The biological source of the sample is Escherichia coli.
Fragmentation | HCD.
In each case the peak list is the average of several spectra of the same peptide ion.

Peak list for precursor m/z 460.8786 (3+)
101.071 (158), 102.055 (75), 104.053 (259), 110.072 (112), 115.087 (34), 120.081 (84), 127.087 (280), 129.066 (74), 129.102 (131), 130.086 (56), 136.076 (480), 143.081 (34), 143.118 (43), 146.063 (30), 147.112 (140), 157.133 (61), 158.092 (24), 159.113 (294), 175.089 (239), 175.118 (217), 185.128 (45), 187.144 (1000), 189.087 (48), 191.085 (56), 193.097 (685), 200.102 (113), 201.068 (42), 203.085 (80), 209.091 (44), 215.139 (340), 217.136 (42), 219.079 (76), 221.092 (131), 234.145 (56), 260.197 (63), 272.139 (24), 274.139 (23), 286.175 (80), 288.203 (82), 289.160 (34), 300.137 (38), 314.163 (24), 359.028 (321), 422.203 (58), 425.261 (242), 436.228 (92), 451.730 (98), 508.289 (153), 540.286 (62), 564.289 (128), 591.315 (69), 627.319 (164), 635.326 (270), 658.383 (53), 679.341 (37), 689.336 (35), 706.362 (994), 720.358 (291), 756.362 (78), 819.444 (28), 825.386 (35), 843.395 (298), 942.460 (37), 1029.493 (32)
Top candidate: GYMSVSESN(deam)HLR
Confidence in the match: secure, 99%
Mods: deamidation on N9; Theoretical neutral mass: 1379.6140 Da; Explained intensity: 33%; Bonds covered: 10 of 11; Order not fixed by the main ion series: G1-Y2
Fragment assignments: 175.118 = y1+, 288.203 = y2+, 425.261 = y3+, 540.286 = y4+, 627.319 = y5+, 314.163 = y5++, 756.362 = y6+, 843.395 = y7+, 422.203 = y7++, 942.460 = y8+, 1029.493 = y9+, 221.092 = b2+, 158.092 = y1-NH3+, 825.386 = y7-H2O+, 193.097 = a2+, 274.139 = SVS internal, 102.055 = E immonium, 104.053 = M immonium, 110.072 = H immonium, 136.076 = Y immonium